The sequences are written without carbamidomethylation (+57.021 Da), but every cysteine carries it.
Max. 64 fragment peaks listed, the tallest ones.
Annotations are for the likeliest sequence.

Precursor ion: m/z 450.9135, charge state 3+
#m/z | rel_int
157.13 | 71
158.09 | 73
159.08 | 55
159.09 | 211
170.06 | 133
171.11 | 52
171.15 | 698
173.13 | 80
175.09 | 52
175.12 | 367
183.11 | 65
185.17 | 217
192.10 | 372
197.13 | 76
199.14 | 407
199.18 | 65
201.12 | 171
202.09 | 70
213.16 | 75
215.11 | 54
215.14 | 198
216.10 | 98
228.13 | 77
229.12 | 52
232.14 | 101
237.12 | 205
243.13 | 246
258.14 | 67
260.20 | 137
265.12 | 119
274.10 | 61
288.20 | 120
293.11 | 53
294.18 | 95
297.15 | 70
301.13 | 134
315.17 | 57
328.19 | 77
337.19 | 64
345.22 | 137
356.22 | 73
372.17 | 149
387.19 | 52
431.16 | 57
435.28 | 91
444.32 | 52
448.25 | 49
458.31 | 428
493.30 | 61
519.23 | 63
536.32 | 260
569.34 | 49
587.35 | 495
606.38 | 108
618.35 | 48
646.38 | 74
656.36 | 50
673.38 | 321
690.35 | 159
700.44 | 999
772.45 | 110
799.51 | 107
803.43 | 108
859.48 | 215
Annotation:
158.09	y1-NH3
175.12	y1
216.10	TGG internal
228.13	GGL internal
237.12	a2
265.12	b2
288.20	y2
315.17	GGLS internal
337.19	y5++
435.28	y3
536.32	y4
656.36	y5-NH3
673.38	y5
772.45	y6
859.48	y7
Top candidate: YTGGLSVHTFLR [very high, 99%]
PTMs: none; Chemical formula: C62H95N17O17; Mass error: +7.0 ppm; Cleavages seen: 8 of 11; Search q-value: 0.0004; Precursor neutral mass: 1349.719 Da

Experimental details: The peptides come from proteins digested with trypsin. MS instrument: Q Exactive.